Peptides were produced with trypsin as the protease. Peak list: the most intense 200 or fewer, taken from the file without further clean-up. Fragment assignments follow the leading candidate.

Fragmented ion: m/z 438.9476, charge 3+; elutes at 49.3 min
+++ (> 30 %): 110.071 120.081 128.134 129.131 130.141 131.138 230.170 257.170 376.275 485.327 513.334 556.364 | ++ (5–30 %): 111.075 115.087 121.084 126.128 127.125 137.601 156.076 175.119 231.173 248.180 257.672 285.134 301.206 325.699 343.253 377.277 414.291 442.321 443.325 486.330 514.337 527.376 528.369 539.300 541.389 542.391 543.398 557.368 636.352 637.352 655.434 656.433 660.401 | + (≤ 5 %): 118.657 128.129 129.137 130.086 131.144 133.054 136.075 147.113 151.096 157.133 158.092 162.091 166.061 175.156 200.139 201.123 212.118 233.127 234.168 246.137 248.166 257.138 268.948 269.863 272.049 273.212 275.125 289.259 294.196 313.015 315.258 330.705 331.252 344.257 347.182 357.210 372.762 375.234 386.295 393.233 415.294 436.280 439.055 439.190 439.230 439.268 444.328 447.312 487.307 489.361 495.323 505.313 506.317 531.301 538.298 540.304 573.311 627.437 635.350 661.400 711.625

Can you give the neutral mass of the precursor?
With 1.00728 as the proton mass, (m/z − 1.00728) × 3 = 1313.821 Da.

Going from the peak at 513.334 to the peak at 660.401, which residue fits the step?
The spacing comes out at 147.067. That corresponds to phenylalanine (F), residue mass 147.068.

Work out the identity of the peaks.
imm. H 110.071; imm. H M+1 111.075; imm. F 120.081; imm. F M+1 121.084; reporter ion 126.128; reporter ion 127.125; reporter ion 128.129; reporter ion 128.134; reporter ion 129.131; reporter ion 129.137; reporter ion 130.141; reporter ion 131.138; reporter ion 131.144; tag ion 230.170; tag ion M+1 231.173; int(FH-28) 257.138; y2^2 257.170; y2^2 M+1 257.672; a1 273.212; int(FH) 285.134; b1 301.206; y3^2 330.705; y1 376.275; y1 M+1 377.277; a2 386.295; b2 414.291; b2 M+1 415.294; b3 485.327; b3 M+1 486.330; y2-18 495.323; y2 513.334; y2 M+1 514.337; a4 528.369; b4 556.364; b4 M+1 557.368; a5 627.437; b5 655.434; b5 M+1 656.433; y3 660.401; y3 M+1 661.400

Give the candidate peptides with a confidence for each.
[TMT6plex]-AIAAVFHK[TMT6plex] - high, 99%
Probable second peptide in the scan: [TMT6plex]-LVVHPYTVR, charge 3, m/z 438.27; its peaks: y1 175.119; y3 375.234; b2 442.321; y4 538.298; b3 541.389; y5 635.350